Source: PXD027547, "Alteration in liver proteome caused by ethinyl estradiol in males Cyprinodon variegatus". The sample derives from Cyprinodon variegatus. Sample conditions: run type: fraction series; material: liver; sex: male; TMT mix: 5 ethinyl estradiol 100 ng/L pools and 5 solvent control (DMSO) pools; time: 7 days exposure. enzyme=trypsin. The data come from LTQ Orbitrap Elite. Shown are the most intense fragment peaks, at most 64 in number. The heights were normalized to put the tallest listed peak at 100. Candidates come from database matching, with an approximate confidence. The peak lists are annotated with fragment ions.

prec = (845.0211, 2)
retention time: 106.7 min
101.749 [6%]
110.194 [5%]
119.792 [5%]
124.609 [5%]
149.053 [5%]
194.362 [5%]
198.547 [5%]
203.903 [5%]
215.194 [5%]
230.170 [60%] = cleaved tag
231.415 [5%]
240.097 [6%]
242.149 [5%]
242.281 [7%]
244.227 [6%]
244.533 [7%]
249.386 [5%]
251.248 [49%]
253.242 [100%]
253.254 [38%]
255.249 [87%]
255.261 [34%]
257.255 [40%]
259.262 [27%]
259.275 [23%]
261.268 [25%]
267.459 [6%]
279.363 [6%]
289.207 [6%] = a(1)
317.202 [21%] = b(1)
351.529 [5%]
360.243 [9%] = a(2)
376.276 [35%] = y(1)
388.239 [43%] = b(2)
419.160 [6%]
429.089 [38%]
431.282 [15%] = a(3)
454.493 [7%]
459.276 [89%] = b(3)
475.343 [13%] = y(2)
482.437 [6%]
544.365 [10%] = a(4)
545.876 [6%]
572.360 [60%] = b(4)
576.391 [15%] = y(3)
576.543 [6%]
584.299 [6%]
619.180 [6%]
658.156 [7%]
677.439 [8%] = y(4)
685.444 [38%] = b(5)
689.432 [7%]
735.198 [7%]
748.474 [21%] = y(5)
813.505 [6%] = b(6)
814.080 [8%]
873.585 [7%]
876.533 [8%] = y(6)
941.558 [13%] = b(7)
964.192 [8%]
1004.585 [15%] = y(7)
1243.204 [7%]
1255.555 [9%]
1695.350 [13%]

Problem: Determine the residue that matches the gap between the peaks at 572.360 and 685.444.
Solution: The two peaks differ by 113.084; this matches leucine or isoleucine (L/I), residue mass 113.084.

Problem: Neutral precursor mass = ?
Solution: Using (m/z − 1.00728) × 2, the mass is 1688.028 Da.

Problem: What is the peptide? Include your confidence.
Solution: [TMT6plex]-SAALIQQATTVK[TMT6plex] (confidence 99%)